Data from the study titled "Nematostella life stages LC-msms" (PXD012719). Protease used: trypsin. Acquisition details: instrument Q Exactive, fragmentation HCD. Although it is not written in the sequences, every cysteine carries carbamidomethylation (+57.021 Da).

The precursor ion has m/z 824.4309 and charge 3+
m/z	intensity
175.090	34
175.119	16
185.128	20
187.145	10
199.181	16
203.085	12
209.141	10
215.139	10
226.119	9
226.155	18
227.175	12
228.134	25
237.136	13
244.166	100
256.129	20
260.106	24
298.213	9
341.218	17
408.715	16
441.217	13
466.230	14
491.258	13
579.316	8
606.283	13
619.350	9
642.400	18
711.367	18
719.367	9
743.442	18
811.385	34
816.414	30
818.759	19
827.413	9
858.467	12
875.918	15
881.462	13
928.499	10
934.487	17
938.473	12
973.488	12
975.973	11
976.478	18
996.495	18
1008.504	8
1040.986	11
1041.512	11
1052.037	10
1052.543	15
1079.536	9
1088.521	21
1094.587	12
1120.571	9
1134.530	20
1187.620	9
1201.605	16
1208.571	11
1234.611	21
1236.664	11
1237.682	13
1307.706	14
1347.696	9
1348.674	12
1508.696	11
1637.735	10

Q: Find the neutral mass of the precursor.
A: In daltons, 2470.271, from (m/z − 1.00728) × 3.

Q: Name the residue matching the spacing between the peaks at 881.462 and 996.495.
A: The step is 115.033; aspartate (D) has residue mass 115.027 and matches it.

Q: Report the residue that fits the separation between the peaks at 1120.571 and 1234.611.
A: The distance between the peaks is 114.040, which fits the residue mass of asparagine (N), 114.043.

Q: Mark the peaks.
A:
244.166 → y2 +PK
934.487 → y8
1120.571 → y9 +W
1234.611 → y10 +N
1347.696 → y11 +I
938.473 → y16^2
1052.037 → y18^2 +NL
1187.620 → y21^2 +GTL
256.129 → b3 +PGT
711.367 → b7
881.462 → b9 +GL
996.495 → b10 +D
1237.682 → b12 +KI
619.350 → b12^2
226.155 → y2-H2O
466.230 → b5-NH3
579.316 → b6-NH3
228.134 → a3
818.759 → parent-NH3^3
341.218 → LNL internal
1052.543 → y18^2 isotope

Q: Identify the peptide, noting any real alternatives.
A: PGTLNLDGLDKINWDELFSVPK
Confidence: confident
Alternatives: none close